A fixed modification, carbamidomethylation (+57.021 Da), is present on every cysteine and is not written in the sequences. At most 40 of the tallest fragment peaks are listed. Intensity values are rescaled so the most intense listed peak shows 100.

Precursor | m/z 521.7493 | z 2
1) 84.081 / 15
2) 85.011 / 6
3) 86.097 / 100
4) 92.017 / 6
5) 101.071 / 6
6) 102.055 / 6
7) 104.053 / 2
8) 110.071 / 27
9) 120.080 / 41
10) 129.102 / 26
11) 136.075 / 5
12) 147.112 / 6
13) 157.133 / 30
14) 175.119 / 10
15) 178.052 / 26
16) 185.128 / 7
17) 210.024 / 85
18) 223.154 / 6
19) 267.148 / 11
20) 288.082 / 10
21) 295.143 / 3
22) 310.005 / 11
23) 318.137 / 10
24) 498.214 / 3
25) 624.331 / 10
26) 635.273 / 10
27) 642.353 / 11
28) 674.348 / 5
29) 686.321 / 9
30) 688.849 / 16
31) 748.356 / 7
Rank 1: FFLHCYR
Confidence: 0.95
Formula: C50H67N13O10S
Error: -1.4 ppm
Share of listed intensity explained: 43%
Backbone bonds with an ion: 4 of 6
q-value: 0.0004
Source protein: Peptidase (PP_4583, Q88E83)
Residues: 219-225
Precursor neutral mass: 1041.484 Da
Residues whose order the peaks leave open: C5-Y6
Fragment assignments:
imm(L/I): 86.097
imm(H): 110.071
imm(F): 120.080
imm(Y): 136.075
y1: 175.119
a2: 267.148
b2: 295.143
y4^2+: 318.137
y3: 498.214
y4: 635.273
y5: 748.356

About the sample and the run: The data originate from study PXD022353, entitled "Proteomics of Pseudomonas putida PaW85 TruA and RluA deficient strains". Biological source: Pseudomonas putida KT2440. Digestion enzyme: trypsin. Instrument = LTQ Orbitrap XL.